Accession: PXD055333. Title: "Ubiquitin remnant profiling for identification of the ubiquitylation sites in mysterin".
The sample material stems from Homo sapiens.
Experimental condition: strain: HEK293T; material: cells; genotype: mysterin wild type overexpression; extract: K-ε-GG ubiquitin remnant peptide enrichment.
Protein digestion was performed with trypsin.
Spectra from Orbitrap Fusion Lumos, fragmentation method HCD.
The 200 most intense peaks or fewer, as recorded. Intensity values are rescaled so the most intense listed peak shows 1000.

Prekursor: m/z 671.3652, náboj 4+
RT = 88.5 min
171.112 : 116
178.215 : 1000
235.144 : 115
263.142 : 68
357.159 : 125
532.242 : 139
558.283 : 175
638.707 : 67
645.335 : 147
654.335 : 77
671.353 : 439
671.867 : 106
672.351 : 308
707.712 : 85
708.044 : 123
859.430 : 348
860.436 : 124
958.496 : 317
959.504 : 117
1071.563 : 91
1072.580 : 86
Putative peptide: VAYVSFGPHAGK[GG]LVAIVDVIDQNR - 90%
Modifications: a diglycine remnant of ubiquitin on K12; Formula: C121H192N34O35; Precursor error: +1.0 ppm; Bonds covered: 6 of 23; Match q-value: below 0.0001; Protein: Large ribosomal subunit protein eL14 (RPL14, P50914); Residues: 12-35
Explained peaks: 859.430 is y7; 958.496 is b9; 645.335 is y5; 532.242 is y4; 860.436 is y7 13C; 959.504 is b9 13C; 171.112 is b2; 1071.563 is y9